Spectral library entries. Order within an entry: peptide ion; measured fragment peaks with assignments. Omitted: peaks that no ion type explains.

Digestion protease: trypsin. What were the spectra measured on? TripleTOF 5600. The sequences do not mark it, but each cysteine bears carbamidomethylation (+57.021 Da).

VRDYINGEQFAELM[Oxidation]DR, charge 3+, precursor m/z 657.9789
120.079	33	b2-NH3 2+
175.121	12	y1
256.176	11	b2
290.145	17	y2
315.130	11	internal GEQ
354.183	13	b3-NH3
371.199	19	b3
373.182	12	y3-CH4SO
437.173	24	y3
486.267	46	y4-CH4SO
529.259	9	b9-H2O 2+
534.273	43	b4
550.263	65	y4
647.339	41	b5
651.976	11	p-H2O 3+
652.314	17	p-NH3 3+
679.315	70	y5
732.330	10	y6-H2O
750.353	100	y6
761.387	21	b6
800.398	18	b7-H2O
833.390	23	b14-NH3 2+
897.411	17	y7
930.423	26	b8-NH3
947.456	29	b8
1007.468	16	y8-H2O
1008.458	11	y8-NH3
1025.474	29	y8
1047.527	17	a9
1058.503	24	b9-NH3
1075.519	28	b9
1205.544	10	b10-NH3
1222.597	49	b10
1276.575	10	b11-NH3
1422.667	29	b12
Est. probability: 0.99